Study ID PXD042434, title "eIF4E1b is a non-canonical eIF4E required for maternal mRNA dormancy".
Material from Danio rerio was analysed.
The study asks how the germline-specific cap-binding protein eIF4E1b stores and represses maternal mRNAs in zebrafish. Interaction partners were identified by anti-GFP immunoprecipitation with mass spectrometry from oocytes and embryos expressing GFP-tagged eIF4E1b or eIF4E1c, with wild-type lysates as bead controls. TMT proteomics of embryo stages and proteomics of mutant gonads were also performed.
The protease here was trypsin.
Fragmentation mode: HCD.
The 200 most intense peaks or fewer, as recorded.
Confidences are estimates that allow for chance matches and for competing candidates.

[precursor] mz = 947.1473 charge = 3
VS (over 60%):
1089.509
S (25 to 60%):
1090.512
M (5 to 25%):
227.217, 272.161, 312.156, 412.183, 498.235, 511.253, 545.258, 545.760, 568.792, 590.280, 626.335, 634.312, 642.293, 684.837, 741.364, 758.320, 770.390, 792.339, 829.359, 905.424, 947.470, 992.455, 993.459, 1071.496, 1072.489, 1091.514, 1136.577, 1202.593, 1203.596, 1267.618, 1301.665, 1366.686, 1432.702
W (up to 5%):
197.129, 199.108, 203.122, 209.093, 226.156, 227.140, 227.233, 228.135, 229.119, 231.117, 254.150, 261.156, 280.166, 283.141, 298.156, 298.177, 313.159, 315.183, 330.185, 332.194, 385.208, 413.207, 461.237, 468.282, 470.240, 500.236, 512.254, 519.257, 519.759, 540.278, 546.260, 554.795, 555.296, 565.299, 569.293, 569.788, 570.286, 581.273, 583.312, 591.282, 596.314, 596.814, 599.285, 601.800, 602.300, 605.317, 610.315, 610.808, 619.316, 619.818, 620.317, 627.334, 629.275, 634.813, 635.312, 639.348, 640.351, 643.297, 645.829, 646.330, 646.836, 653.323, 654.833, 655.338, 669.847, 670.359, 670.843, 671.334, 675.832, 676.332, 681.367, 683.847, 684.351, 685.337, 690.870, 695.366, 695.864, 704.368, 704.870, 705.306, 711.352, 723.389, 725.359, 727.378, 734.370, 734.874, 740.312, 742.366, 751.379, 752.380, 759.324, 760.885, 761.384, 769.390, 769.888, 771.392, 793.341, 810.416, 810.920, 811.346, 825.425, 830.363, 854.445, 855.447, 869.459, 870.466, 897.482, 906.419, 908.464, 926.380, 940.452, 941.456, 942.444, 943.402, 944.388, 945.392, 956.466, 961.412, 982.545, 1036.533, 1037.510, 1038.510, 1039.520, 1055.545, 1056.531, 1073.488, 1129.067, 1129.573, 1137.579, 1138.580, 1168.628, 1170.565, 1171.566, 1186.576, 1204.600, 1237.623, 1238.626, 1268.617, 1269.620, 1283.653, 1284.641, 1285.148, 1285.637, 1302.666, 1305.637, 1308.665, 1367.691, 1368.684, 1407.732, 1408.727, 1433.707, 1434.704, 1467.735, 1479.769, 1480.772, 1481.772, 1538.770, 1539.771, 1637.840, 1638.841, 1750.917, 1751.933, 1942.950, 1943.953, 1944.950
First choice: VATPVDWKPGQEVMVIPSLSDEEANK
Confidence: 99%
Also possible: none close
PTMs: none | Monoisotopic mass: 2838.4110 Da | Share of listed intensity explained: 64% | Backbone bonds with an ion: 18 of 25 | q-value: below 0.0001 | Source protein: Peroxiredoxin-6 (prdx6, Q6PBK9) | Residues: 174-199 | Stretches of unproven order: V1-T3, P4-V5, P9-E12, N25-K26
Ions assigned: 261.156 is y2, 332.194 is y3, 461.237 is y4, 590.280 is y5, 705.306 is y6, 792.339 is y7, 905.424 is y8, 992.455 is y9, 1089.509 is y10, 545.258 is y10^2+, 1202.593 is y11, 601.800 is y11^2+, 1301.665 is y12, 1432.702 is y13, 1942.950 is y18, 1129.067 is y20^2+, 1186.576 is y21^2+, 1284.641 is y23^2+, 272.161 is b3, 468.282 is b5, 583.312 is b6, 769.390 is b7, 897.482 is b8, 1308.665 is b12, 654.833 is b12^2+, 1407.732 is b13, 704.368 is b13^2+, 1538.770 is b14, 1637.840 is b15, 1750.917 is b16, 1071.496 is y10-H2O, 1072.489 is y10-NH3, 1283.653 is y12-H2O, 254.150 is b3-H2O, 565.299 is b6-H2O, 751.379 is b7-H2O, 645.829 is b12-H2O^2+, 695.366 is b13-H2O^2+, 760.885 is b14-H2O^2+, 810.416 is b15-H2O^2+, 197.129 is int PV, 199.108 is int TP, 203.122 is int VM-CO, 226.156 is int KP, 229.119 is int EV, 231.117 is int VM, 280.166 is int TPV-H2O, 283.141 is int PGQ, 298.177 is int TPV, 312.156 is int PVD, 315.183 is int WK, 330.185 is int VMV, 385.208 is int PSLS, 412.183 is int PGQE, 413.207 is int TPVD, 498.235 is int PVDW, 500.236 is int PSLSD, 511.253 is int PGQEV, 626.335 is int PVDWK, 629.275 is int PSLSDE, 642.293 is int PGQEVM, 723.389 is int PVDWKP, 313.159 is int PVD isotope, 512.254 is int PGQEV isotope, 545.760 is y10^2+ isotope, 546.260 is y10^2+ 2nd isotope, 591.282 is y5 isotope, 602.300 is y11^2+ isotope, 627.334 is int PVDWK isotope, 643.297 is int PGQEVM isotope, 646.330 is b12-H2O^2+ isotope, 646.836 is b12-H2O^2+ 2nd isotope, 655.338 is b12^2+ isotope, 695.864 is b13-H2O^2+ isotope, 704.870 is b13^2+ isotope, 752.380 is b7-H2O isotope, 761.384 is b14-H2O^2+ isotope, 793.341 is y7 isotope, 810.920 is b15-H2O^2+ isotope, 906.419 is y8 isotope, 993.459 is y9 isotope, 1073.488 is y10-NH3 isotope, 1090.512 is y10 isotope, 1091.514 is y10 2nd isotope, 1129.573 is y20^2+ isotope, 1203.596 is y11 isotope, 1204.600 is y11 2nd isotope, 1285.148 is y23^2+ isotope, 1302.666 is y12 isotope, 1408.727 is b13 isotope, 1433.707 is y13 isotope, 1434.704 is y13 2nd isotope, 1539.771 is b14 isotope, 1638.841 is b15 isotope, 1751.933 is b16 isotope, 1943.953 is y18 isotope, 1944.950 is y18 2nd isotope